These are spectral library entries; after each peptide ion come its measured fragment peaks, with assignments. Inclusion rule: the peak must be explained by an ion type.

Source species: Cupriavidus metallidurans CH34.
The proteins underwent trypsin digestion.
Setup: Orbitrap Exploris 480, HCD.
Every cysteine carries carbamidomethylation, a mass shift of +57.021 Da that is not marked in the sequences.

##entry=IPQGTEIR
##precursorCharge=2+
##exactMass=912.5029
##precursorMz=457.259
101.071, 0.100 "Imm-Q"
102.055, 0.023 "Imm-E"
158.093, 0.059 "y1-NH3"
159.077, 0.019 "internal GT"
175.119, 0.257 "y1"
183.149, 0.127 "a2"
198.124, 0.160 "internal PQ-CO"
211.144, 0.055 "b2"
226.118, 0.343 "internal PQ"
271.176, 0.041 "y2-NH3"
283.140, 0.043 "internal PQG"
288.162, 0.021 "y5^2"
288.203, 0.408 "y2"
321.194, 0.025 "b3-H2O"
343.184, 0.138 "y6-H2O^2"
352.191, 0.029 "y6^2"
391.710, 0.054 "y7-H2O^2"
392.203, 0.295 "y7-NH3^2"
400.716, 1.000 "y7^2"
417.244, 0.037 "y3"
513.232, 0.048 "internal PQGTE"
518.293, 0.074 "y4"
575.314, 1.000 "y5"
626.319, 0.020 "b6"
685.359, 0.115 "y6-H2O"
686.349, 0.315 "y6-NH3"
703.373, 0.874 "y6"
783.401, 0.022 "y7-NH3"
800.425, 0.339 "y7"
$$$$
ID confidence: near certain, 99%

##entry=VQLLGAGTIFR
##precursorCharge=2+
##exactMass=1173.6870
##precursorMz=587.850
158.093, 0.114 "y1-NH3"
175.119, 0.341 "y1"
200.140, 0.166 "a2"
211.108, 0.201 "b2-NH3"
228.134, 1.000 "b2"
242.150, 0.180 "internal LGA"
341.220, 0.304 "b3"
593.342, 0.144 "y5"
664.380, 0.133 "y6"
721.402, 0.734 "y7"
817.449, 0.132 "y8-NH3"
834.476, 0.564 "y8"
947.566, 0.634 "y9"
$$$$
ID confidence: near certain, 99%

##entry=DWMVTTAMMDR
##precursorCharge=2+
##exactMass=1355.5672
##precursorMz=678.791
159.091, 0.055 "Imm-W"
173.128, 0.057 "internal VT-CO"
175.119, 0.357 "y1"
201.124, 0.072 "internal VT"
203.121, 0.450 "internal MV-CO"
231.116, 0.148 "internal MV"
273.119, 0.038 "y2-NH3"
274.118, 0.662 "a2"
284.103, 0.198 "b2-H2O"
290.145, 0.020 "y2"
302.113, 1.000 "b2"
332.163, 0.027 "internal MVT"
404.159, 0.049 "y3-NH3"
421.188, 0.042 "y3"
433.154, 0.138 "b3"
535.197, 0.031 "y4-NH3"
552.225, 0.076 "y4"
623.263, 0.113 "y5"
724.313, 0.207 "y6"
807.351, 0.027 "y7-H2O"
825.358, 0.663 "y7"
924.427, 0.487 "y8"
1055.469, 0.344 "y9"
$$$$
ID confidence: near certain, 99%